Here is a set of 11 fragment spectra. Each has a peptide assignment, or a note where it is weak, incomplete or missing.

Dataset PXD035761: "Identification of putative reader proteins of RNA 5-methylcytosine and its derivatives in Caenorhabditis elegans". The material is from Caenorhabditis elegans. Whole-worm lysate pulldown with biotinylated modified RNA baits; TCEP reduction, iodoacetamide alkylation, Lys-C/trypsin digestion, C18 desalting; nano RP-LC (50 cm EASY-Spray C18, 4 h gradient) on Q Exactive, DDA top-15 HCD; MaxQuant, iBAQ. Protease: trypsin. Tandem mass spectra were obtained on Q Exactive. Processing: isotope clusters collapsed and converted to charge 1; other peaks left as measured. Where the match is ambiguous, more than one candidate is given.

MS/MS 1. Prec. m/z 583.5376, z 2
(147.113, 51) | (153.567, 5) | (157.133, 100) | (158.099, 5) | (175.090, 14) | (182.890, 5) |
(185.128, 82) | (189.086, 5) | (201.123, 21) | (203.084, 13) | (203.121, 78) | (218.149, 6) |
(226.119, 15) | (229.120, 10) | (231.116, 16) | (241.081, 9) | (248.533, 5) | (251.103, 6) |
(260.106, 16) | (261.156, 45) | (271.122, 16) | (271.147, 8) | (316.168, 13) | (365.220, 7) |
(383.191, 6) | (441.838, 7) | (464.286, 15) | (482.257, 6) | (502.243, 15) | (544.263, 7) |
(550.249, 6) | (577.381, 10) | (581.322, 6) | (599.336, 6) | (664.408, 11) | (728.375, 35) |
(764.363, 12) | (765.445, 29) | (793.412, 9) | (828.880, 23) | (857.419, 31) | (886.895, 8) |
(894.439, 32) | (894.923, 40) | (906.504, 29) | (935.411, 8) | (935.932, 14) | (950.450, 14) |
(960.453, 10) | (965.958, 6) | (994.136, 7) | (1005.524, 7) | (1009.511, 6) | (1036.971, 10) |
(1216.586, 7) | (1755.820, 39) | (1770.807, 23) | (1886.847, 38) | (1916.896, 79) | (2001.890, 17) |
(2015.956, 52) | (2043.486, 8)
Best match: no reliable match

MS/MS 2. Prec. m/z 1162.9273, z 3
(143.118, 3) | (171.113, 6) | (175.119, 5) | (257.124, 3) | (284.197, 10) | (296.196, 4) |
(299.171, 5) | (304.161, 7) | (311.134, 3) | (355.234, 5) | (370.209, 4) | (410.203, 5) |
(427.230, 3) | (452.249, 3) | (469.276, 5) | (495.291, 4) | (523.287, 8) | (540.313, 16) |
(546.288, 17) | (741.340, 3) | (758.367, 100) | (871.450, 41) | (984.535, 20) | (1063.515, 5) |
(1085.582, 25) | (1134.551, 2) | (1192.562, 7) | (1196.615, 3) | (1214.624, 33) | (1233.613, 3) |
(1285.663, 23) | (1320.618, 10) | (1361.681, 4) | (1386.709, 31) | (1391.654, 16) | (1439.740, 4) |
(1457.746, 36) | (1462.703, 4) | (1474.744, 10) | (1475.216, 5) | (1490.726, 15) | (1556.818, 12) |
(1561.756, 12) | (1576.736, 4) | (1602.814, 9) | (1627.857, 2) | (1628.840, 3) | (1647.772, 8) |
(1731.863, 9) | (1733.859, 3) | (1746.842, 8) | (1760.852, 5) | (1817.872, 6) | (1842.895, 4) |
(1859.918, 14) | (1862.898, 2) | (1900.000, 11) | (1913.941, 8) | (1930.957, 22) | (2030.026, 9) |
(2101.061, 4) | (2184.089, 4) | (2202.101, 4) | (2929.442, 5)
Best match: AVIANAPSSDAHVQQLEQAVATAETLIPDLEER
Conf.: 98%
Also possible: -
Mods: none | Protein: Nuclear anchorage protein 1 (anc-1, Q9N4M4) | Residues whose order the peaks leave open: A1-V2, P7-H12, Q15-L16, P28-D29, L30-E31
Ion assignments: a2+ 143.118, b2+ 171.113, y1+ 175.119, internal-QQ 257.124, b3+ 284.197, internal-IAN 299.171, y2+ 304.161, b4+ 355.234, internal-QQL 370.209, b5-NH3+ 452.249, b5+ 469.276, b6-NH3+ 523.287, b6+ 540.313, y4+ 546.288, y6-NH3+ 741.340, y6+ 758.367, y7+ 871.450, y8+ 984.535, y9+ 1085.582, b12+ 1134.551, y10-H2O+ 1196.615, y10+ 1214.624, b13+ 1233.613, y11+ 1285.663, b14+ 1361.681, y12+ 1386.709, y13-H2O+ 1439.740, y13+ 1457.746, y14+ 1556.818, b16+ 1602.814, y15+ 1627.857, b17+ 1731.863, b18-NH3+ 1842.895, b18+ 1859.918, b19-NH3+ 1913.941, b19+ 1930.957, b20+ 2030.026, b21+ 2101.061, b22-H2O+ 2184.089, b22+ 2202.101, y27-H2O+ 2929.442

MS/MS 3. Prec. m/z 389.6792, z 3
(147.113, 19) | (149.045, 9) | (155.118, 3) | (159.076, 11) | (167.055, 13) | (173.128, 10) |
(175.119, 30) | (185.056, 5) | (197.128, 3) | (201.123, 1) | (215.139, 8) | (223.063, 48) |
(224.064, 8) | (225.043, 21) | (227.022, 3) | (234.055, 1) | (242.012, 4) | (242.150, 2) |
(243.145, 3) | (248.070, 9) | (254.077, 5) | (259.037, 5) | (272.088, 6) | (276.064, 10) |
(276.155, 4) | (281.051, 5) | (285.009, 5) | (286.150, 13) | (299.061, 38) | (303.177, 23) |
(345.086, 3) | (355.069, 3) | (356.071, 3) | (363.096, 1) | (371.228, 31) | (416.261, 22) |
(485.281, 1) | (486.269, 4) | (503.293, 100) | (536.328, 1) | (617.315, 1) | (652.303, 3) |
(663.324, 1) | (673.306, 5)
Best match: none found

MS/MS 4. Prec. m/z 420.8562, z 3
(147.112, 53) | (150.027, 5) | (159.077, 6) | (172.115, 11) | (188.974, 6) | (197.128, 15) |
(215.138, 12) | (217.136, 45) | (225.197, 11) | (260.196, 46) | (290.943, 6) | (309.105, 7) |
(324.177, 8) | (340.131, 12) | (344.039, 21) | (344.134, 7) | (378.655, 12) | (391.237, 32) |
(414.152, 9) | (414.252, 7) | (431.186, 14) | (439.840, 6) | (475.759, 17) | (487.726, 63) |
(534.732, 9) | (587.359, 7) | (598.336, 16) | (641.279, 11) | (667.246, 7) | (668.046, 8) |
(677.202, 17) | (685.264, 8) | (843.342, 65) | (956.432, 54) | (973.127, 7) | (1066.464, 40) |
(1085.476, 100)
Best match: no confident match

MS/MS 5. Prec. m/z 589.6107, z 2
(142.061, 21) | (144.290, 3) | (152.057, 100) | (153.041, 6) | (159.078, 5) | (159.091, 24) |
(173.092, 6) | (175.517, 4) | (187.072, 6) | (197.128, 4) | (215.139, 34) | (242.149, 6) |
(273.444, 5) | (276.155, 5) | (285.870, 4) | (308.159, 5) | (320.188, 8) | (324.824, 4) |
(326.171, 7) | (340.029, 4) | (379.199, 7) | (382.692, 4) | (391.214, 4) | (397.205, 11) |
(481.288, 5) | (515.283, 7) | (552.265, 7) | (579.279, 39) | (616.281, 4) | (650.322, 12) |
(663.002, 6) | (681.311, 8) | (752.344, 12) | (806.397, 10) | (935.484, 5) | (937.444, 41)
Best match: no confident match

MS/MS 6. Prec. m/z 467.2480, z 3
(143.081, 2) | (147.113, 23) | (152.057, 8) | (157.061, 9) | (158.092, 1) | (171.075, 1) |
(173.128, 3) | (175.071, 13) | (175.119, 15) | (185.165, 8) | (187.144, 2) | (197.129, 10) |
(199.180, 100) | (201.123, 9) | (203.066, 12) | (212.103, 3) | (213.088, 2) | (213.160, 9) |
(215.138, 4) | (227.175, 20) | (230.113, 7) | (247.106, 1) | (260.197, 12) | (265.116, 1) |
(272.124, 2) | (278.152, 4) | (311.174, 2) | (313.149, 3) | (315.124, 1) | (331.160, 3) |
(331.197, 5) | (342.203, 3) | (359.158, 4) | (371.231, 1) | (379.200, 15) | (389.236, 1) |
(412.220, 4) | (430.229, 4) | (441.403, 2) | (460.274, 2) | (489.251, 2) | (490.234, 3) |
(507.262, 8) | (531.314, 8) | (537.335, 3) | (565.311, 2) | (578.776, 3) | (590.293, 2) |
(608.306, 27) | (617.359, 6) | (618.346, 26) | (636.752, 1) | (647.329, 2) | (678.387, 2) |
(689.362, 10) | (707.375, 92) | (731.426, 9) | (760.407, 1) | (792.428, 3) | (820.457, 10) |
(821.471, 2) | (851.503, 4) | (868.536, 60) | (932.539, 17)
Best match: unidentified

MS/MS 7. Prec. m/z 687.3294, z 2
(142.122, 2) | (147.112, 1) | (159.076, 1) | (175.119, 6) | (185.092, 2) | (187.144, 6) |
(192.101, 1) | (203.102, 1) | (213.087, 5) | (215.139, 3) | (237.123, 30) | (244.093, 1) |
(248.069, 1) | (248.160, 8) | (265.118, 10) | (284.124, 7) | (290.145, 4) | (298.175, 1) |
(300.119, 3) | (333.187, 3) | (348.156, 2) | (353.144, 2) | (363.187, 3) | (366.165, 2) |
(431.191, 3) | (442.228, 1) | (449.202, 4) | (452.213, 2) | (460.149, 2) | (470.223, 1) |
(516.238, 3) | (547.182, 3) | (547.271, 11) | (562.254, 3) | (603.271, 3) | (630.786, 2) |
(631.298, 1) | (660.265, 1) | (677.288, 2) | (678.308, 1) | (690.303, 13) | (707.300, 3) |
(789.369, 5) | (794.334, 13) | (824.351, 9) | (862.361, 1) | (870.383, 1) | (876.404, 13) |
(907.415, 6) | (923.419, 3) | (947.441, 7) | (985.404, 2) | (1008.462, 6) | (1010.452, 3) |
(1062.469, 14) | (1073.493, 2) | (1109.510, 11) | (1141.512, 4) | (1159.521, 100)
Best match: unidentified

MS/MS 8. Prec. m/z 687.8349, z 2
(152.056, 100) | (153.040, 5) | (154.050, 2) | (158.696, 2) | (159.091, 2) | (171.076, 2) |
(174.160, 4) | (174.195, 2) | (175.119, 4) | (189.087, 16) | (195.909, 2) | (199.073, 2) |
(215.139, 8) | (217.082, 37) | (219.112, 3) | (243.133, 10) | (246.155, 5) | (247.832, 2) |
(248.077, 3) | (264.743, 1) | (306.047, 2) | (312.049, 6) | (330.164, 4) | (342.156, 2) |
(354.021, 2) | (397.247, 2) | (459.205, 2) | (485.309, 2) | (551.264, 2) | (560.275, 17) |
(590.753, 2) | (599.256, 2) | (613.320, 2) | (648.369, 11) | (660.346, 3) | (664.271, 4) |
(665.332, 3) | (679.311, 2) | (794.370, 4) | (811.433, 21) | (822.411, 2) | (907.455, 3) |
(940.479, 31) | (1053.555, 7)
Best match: none found

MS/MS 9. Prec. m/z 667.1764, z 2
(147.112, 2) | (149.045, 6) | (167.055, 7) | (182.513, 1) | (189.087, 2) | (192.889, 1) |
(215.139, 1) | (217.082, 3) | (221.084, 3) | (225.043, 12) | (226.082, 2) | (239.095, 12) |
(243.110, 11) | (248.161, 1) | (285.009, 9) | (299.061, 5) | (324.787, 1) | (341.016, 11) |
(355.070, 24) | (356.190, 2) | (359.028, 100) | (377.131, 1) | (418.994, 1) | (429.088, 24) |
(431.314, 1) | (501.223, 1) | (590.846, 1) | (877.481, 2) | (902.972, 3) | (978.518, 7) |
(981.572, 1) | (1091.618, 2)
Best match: not identified

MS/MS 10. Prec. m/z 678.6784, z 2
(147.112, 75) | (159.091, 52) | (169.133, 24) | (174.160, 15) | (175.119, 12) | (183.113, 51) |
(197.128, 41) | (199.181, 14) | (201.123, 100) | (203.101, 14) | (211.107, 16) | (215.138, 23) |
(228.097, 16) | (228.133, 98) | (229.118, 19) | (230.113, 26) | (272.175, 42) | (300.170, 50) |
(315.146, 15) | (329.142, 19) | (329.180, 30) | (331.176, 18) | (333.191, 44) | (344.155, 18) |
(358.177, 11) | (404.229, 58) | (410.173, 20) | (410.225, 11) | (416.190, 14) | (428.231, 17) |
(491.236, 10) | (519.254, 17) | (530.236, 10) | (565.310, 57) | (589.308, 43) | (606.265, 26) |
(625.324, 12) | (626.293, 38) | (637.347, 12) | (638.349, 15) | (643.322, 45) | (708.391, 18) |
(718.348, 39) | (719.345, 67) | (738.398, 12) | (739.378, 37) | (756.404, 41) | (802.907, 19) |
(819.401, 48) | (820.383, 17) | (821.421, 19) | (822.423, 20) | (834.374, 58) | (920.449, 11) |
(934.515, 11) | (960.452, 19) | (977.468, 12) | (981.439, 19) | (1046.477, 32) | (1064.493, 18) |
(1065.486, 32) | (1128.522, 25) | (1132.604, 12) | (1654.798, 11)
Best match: no peptide assigned

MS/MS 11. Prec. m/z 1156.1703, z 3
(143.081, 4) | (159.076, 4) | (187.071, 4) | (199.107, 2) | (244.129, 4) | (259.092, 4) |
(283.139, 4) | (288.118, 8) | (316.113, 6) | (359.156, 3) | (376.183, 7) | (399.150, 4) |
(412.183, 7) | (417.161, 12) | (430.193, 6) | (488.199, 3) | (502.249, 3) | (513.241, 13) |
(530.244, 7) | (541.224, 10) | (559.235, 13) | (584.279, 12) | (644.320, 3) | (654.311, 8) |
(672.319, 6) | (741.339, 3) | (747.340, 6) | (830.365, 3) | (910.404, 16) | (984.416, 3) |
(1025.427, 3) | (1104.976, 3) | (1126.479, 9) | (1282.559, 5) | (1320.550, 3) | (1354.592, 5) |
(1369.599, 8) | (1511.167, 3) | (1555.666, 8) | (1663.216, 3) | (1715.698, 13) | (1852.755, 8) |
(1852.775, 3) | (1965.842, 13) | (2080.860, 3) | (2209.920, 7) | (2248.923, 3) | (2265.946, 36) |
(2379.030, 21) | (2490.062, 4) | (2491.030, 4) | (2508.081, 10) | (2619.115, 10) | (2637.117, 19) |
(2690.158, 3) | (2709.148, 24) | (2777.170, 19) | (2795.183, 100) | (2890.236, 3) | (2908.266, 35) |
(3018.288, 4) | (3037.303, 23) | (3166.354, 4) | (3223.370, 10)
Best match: AATGEEISAEELGGADLHC[Carbamidomethyl]GESGVTDYYAHNDK
Conf.: 99%
Also possible: -
Mods: carbamidomethylation on C19 | Protein: Probable methylcrotonoyl-CoA carboxylase beta chain, mitochondrial (mccc-2, P34385) | Residues whose order the peaks leave open: S8-A9, G13-A15, G20-E21, G23-V24, N31-K33
Ion assignments: b2+ 143.081, internal-TG 159.076, internal-GE 187.071, b3+ 244.129, internal-EE 259.092, b4-H2O+ 283.139, internal-TGE 288.118, internal-GEE 316.113, y3-NH3+ 359.156, y3+ 376.183, b5-H2O+ 412.183, internal-TGEE 417.161, b5+ 430.193, y4+ 513.241, b6-H2O+ 541.224, b6+ 559.235, y5+ 584.279, b7-H2O+ 654.311, b7+ 672.319, b8-H2O+ 741.339, y6+ 747.340, y7+ 910.404, y8+ 1025.427, y9+ 1126.479, y11+ 1282.559, y12+ 1369.599, y14+ 1555.666, y15+ 1715.698, y16+ 1852.755, y17+ 1965.842, y18+ 2080.860, y21-NH3+ 2248.923, y21+ 2265.946, y22+ 2379.030, y23-H2O+ 2490.062, y23-NH3+ 2491.030, y23+ 2508.081, y24-H2O+ 2619.115, y24+ 2637.117, y25-H2O+ 2690.158, y26-H2O+ 2777.170, y26+ 2795.183, y27-H2O+ 2890.236, y27+ 2908.266, y28+ 3037.303, y29+ 3166.354, y30+ 3223.370